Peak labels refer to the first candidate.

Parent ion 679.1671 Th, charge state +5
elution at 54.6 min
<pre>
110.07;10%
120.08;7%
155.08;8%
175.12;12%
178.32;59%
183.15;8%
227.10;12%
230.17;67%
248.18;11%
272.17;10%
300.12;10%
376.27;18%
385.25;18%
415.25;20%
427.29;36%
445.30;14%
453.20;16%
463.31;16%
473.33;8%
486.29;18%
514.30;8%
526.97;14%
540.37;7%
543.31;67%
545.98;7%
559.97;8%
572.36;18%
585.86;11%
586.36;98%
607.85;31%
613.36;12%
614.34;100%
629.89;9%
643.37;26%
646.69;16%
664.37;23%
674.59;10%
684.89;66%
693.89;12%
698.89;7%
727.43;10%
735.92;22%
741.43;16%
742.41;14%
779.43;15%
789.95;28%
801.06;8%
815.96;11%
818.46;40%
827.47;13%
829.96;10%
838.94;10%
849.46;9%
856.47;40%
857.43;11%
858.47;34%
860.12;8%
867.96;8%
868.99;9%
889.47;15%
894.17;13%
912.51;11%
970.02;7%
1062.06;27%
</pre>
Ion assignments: y1 (175.12) | y2 (272.17) | y3 (385.25) | y4 (514.30) | y5 (613.36) | y6 (742.41) | y7 (857.43) | y8 2+ (607.85) | y9 2+ (643.37) | y12 2+ (838.94) | y19 3+ (860.12) | b2 (415.25) | b3 (486.29) | b4 (543.31) | b5 (614.34) | b6 (727.43) | b8 2+ (586.36) | b11 2+ (735.92) | b12 2+ (779.43) | b13 2+ (829.96) | b14 2+ (858.47) | y10-H3PO4 2+ (684.89) | y11-H3PO4 2+ (741.43) | y12-H3PO4 2+ (789.95) | y13-H3PO4 2+ (818.46) | y14-H3PO4 2+ (868.99) | y15-H3PO4 2+ (912.51) | y16-H3PO4 2+ (970.02) | y18-H3PO4 2+ (1062.06) | b14-H2O 2+ (849.46) | internal-GP (155.08) | internal-PSD (300.12) | internal-SK(+229.16)-H2O (427.29) | internal-SK(+229.16) (445.30) | cleaved tag (230.17)
Peptide: (+229.16)-NAAGAISK(+229.16)PSDSTGPIT(+79.97)AK(+229.16)DEVELPR
Estimated confidence: 99%
Next best: none in contention
Mods: a TMT 6/10/11-plex tag on the N-terminus, a TMT 6/10/11-plex tag on K8, phosphorylation on T17 and a TMT 6/10/11-plex tag on K19 | Chemical formula: C135[13C]12H247N35[15N]3O50P | Calculated monoisotopic mass: 3390.8005 Da | Explained intensity: 68% | Protein: Titin (Ttn, A2ASS6) | Location: 25388-25413 | Measured neutral mass: 3390.799 Da | Order not shown by the fragments: N1-A2, P9-D11, P15-T17

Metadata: The sample derives from Mus musculus. Sample details: strain: C57BL/6J; material: quadriceps muscle; extract: TiO2 phosphopeptide enrichment (acetyl-lysine flow-through); sex: female; mixed groups: young, aged, aged + Corylin, pooled reference. The sample was digested using trypsin. MS used: Orbitrap Fusion Lumos.